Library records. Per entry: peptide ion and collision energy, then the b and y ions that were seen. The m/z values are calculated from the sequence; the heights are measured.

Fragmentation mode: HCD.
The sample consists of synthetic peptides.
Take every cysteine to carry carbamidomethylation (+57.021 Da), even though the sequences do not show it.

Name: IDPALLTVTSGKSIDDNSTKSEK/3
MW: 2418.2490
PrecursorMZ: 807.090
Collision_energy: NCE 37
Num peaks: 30
147.1128 727 y_1
229.1183 773 b_2
276.1554 181 y_2
326.1711 149 b_3
363.1874 926 y_3
397.2061 714 y_7 2+
397.2082 714 b_4
491.2824 433 y_4
510.2922 546 b_5
592.3301 252 y_5
676.3386 305 y_12 2+
679.3621 248 y_6
704.8494 239 y_13 2+
748.3654 462 y_14 2+
793.4050 706 y_7
798.8892 885 y_15 2+
848.4234 568 y_16 2+
898.9473 999 y_17 2+
908.4319 713 y_8
955.4893 831 y_18 2+
1012.0313 612 y_19 2+
1023.4589 665 y_9
1047.5499 312 y_20 2+
1136.5430 484 y_10
1223.5750 997 y_11
1351.6699 246 y_12
1408.6914 316 y_13
1495.7235 432 y_14
1596.7711 534 y_15
1695.8396 181 y_16

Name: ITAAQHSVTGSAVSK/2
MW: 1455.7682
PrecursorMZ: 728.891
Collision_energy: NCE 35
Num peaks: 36
147.1128 308 y_1
215.1390 189 b_2
234.1448 999 y_2
286.1761 149 b_3
333.2133 213 y_3
357.2133 183 b_4
404.2504 122 y_4
455.2431 11 b_9 2+
483.7538 16 b_10 2+
485.2718 67 b_5
486.7591 257 y_10 2+
527.2698 38 b_11 2+
548.3038 175 y_6
550.7884 17 y_11 2+
562.7884 19 b_12 2+
586.3069 135 y_12 2+
612.3226 16 b_13 2+
621.8255 223 y_13 2+
622.3307 276 b_6
649.3515 346 y_7
672.3493 271 y_14 2+
709.3628 177 b_7
748.4199 210 y_8
808.4312 178 b_8
835.4520 596 y_9
909.4789 67 b_9
966.5003 58 b_10
972.5109 560 y_10
1053.5323 99 b_11
1100.5695 87 y_11
1124.5695 208 b_12
1171.6066 87 y_12
1223.6378 119 b_13
1242.6437 104 y_13
1310.6699 22 b_14
1343.6914 18 y_14

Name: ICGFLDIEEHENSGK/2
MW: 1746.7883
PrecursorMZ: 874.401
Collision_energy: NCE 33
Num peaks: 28
147.1128 106 y_1
204.1343 193 y_2
274.1220 860 b_2
291.1663 196 y_3
331.1435 714 b_3
405.2092 372 y_4
478.2119 472 b_4
521.7437 42 y_9 2+
534.2518 312 y_5
579.2571 63 y_10 2+
591.2960 36 b_5
635.7991 63 y_11 2+
671.3107 542 y_6
672.3005 214 b_11 2+
706.3229 118 b_6
709.3333 103 y_12 2+
737.8441 221 y_13 2+
800.3533 404 y_7
801.3486 144 b_14 2+
817.8594 394 y_14 2+
929.3959 676 y_8
1042.4800 476 y_9
1157.5070 999 y_10
1270.5909 644 y_11
1343.5936 32 b_11
1417.6594 86 y_12
1474.6809 603 y_13
1634.7115 52 y_14

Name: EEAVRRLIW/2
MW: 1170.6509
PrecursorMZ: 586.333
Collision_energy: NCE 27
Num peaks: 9
205.0972 999 y_1
259.0925 80 b_2
318.1812 46 y_2
371.2037 57 b_6 2+
427.7458 65 b_7 2+
457.2902 445 y_7 2+
484.2878 281 b_8 2+
521.8115 282 y_8 2+
585.2991 29 b_5

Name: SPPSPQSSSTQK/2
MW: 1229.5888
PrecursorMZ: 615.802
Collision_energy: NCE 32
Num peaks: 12
147.1128 73 y_1
185.0921 433 b_2
275.1714 50 y_2
282.1448 89 b_3
369.1768 115 b_4
431.7169 125 y_8 2+
475.2329 67 y_9 2+
523.7593 103 y_10 2+
572.2856 449 y_11 2+
862.4265 410 y_8
949.4585 171 y_9
1046.5112 999 y_10

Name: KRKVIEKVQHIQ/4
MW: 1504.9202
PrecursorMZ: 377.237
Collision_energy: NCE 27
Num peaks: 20
147.0764 579 y_1
260.1605 135 y_2
285.2033 38 b_2
313.2290 98 b_5 2+
327.8904 22 b_8 3+
376.7243 30 y_6 2+
397.2194 22 y_3
407.9153 20 y_10 3+
413.2983 32 b_3
416.2629 999 b_10 3+
441.2456 59 y_7 2+
441.7978 45 b_7 2+
453.9576 260 b_11 3+
459.9490 175 y_11 3+
497.7876 124 y_8 2+
512.3667 39 b_4
525.2780 50 y_4
547.3218 38 y_9 2+
623.8907 725 b_10 2+
752.4413 27 y_6

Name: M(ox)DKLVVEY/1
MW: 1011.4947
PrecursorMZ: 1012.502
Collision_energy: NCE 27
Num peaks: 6
263.0696 130 b_2
391.1646 443 b_3
504.2487 999 b_4
603.3171 984 b_5
702.3855 692 b_6
831.4280 215 b_7

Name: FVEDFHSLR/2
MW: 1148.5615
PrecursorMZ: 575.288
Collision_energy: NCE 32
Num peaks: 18
175.1190 96 y_1
247.1441 285 b_2
256.6506 54 y_4 2+
288.2030 43 y_2
330.1848 72 y_5 2+
375.2350 195 y_3
376.1867 22 b_3
387.6983 67 y_6 2+
452.2196 167 y_7 2+
491.2137 38 b_4
501.7538 189 y_8 2+
512.2939 228 y_4
638.2820 6 b_5
659.3624 381 y_5
774.3893 328 y_6
862.3730 6 b_7
903.4319 999 y_7
1002.5003 105 y_8

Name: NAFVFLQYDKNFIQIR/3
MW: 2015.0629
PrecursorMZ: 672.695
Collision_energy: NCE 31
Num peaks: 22
175.1190 159 y_1
186.0873 420 b_2
288.2030 71 y_2
333.1557 571 b_3
416.2616 218 y_3
432.2242 60 b_4
459.7796 52 y_7 2+
529.3456 174 y_4
598.8248 140 y_9 2+
662.8541 235 y_10 2+
676.4141 181 y_5
719.3961 483 y_11 2+
790.4570 319 y_6
792.9303 999 y_12 2+
842.4645 804 y_13 2+
915.9987 832 y_14 2+
918.5519 261 y_7
951.5173 83 y_15 2+
1033.5789 297 y_8
1196.6422 403 y_9
1324.7008 180 y_10
1437.7849 22 y_11